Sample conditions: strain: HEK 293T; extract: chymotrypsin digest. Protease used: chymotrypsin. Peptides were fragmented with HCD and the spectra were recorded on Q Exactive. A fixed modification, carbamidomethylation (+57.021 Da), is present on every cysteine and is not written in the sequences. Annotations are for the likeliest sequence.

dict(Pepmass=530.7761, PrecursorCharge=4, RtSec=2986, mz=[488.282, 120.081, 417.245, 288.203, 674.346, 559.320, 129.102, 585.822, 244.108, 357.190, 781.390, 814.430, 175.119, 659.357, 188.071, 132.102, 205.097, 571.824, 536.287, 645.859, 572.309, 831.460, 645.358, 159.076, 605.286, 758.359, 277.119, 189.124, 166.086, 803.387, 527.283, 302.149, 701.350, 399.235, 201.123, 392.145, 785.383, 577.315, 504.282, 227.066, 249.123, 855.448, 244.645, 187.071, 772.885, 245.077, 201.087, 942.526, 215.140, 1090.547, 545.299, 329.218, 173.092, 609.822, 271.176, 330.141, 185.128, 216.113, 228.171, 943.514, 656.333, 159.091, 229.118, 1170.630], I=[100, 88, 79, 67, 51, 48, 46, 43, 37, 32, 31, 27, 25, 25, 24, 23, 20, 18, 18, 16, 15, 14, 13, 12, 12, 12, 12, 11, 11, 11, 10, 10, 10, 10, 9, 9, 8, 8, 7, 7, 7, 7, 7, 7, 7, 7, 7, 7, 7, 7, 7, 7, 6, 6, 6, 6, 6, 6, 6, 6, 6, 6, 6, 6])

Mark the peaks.
175.119 y1, 288.203 y2, 417.245 y3, 488.282 y4, 244.645 y4++, 559.320 y5, 674.346 y6, 803.387 y7, 228.171 b2, 329.218 b3, 572.309 b5, 701.350 b6, 814.430 b7, 942.526 b8, 536.287 b9++, 1170.630 b10, 585.822 b10++, 659.357 b11++, 781.390 b13++, 271.176 y2-NH3, 399.235 y3-H2O, 656.333 y6-H2O, 785.383 y7-H2O, 527.283 b9-H2O++, 159.076 DA-CO internal, 173.092 AE-CO internal, 187.071 DA internal, 201.087 AE internal, 201.123 VT internal, 227.066 DE-H2O internal, 229.118 EV internal, 245.077 DE internal, 249.123 FE-CO internal, 277.119 FE internal, 392.145 FED internal, 504.282 KEVF internal, 120.081 Imm-F

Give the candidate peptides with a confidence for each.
{"KVTQDELKEVFEDAAEIR": "99%"}

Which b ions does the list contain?
b2, b3, b5, b6, b7, b8, b9, b10, b11 and b13.

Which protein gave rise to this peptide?
Nucleolin (NCL, P19338), residues 403 to 420.

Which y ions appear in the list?
y1, y2, y3, y4, y5, y6 and y7.